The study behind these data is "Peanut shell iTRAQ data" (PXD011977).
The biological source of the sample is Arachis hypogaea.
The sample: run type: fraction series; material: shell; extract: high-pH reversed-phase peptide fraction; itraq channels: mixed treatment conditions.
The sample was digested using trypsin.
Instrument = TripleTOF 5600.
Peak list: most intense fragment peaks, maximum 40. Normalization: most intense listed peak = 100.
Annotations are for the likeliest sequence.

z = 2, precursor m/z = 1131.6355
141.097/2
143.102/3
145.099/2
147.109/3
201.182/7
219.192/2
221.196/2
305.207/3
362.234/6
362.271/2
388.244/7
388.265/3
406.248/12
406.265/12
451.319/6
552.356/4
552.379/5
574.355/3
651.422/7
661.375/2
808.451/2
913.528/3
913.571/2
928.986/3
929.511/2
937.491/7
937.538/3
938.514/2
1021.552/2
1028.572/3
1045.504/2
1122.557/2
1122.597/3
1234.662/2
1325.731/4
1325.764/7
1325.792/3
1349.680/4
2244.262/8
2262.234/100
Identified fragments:
m/z 451.32: y1
m/z 552.36: y2
m/z 651.42: y3
m/z 913.57: y5
m/z 1325.76: y9
m/z 928.99: y14^2
m/z 406.27: b1
m/z 574.36: b3
m/z 661.38: b4
m/z 808.45: b5
m/z 937.49: b6
m/z 1234.66: b9
m/z 1349.68: b10
m/z 2262.23: precursor
Peptide: (itraq8)-TPASFEPSIDYVVTK(itraq8) - secure, 99%
Mods: an iTRAQ 8-plex tag on the N-terminus and an iTRAQ 8-plex tag on K15 | Chemical formula: C90[13C]14H164N22[15N]2O31 | Mass error: +7.1 ppm | Matched intensity: 63% | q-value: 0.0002 | Measured neutral mass: 2261.256 Da | Order not fixed by the main ion series: P2-A3, P7-I9, Y11-V12